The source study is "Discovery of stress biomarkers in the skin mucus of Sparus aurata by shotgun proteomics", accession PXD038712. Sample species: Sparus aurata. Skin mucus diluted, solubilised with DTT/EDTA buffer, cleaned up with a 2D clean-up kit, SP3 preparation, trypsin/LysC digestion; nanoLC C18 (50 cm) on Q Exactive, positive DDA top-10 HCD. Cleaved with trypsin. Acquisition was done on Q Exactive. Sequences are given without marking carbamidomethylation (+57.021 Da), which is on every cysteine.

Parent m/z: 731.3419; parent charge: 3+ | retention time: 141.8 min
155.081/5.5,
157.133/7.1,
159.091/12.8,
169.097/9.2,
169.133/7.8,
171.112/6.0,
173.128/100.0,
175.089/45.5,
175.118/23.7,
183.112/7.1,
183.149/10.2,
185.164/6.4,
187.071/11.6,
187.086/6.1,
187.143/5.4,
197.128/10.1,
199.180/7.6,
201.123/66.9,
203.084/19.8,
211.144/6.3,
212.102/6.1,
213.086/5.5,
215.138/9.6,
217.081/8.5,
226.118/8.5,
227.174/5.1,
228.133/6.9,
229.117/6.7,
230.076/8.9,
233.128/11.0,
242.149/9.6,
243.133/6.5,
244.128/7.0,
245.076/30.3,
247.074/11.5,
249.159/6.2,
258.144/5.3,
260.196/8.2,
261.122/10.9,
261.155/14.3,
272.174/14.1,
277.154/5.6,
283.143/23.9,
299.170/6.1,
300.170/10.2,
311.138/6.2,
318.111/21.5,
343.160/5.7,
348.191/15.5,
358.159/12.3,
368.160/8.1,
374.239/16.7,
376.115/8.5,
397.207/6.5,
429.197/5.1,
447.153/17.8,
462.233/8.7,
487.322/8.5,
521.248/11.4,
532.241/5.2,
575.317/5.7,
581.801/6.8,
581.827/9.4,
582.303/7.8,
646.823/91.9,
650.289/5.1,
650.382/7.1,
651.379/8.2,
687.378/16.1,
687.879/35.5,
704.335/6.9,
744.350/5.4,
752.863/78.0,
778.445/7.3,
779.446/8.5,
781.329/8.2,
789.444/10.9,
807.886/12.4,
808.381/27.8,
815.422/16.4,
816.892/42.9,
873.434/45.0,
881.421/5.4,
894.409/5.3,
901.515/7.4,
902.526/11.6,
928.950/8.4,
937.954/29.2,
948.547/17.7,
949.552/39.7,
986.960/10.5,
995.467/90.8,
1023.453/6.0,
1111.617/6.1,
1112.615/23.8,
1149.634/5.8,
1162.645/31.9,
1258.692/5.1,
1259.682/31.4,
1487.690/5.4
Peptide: AMDEIQPDLRELMETMNR
Chance of being right: 0.99
Could also be: none in contention
Modified residues: none; Backbone bonds with an ion: 13 of 17; Species: Sparus aurata; Measured neutral mass: 2191.004 Da
Annotated peaks:
ion	m/z
y(1)+	175.118
y(4)+	521.248
y(5)+	650.289
y(6)+	781.329
y(7)+	894.409
y(8)+	1023.453
y(10)++	646.823
y(11)++	704.335
y(12)++	752.863
y(13)++	816.892
y(14)++	873.434
y(15)++	937.954
y(16)++	995.467
b(2)+	203.084
b(3)+	318.111
b(4)+	447.153
y(12)-NH3+	1487.690
y(12)-NH3++	744.350
y(13)-H2O++	807.886
y(13)-NH3++	808.381
y(15)-H2O++	928.950
y(16)-NH3++	986.960
a(2)+	175.089
internal DEI	358.159
internal MDE	376.115
Likely co-fragmented peptide: TVFYGLQYILNK (2+, m/z 729.90): b(2)+ 201.123, y(2)+ 261.155, b(3)+ 348.191, y(3)+ 374.239, y(4)+ 487.322, y(5)+ 650.382, y(6)+ 778.445, y(8)+ 948.547, y(9)+ 1111.617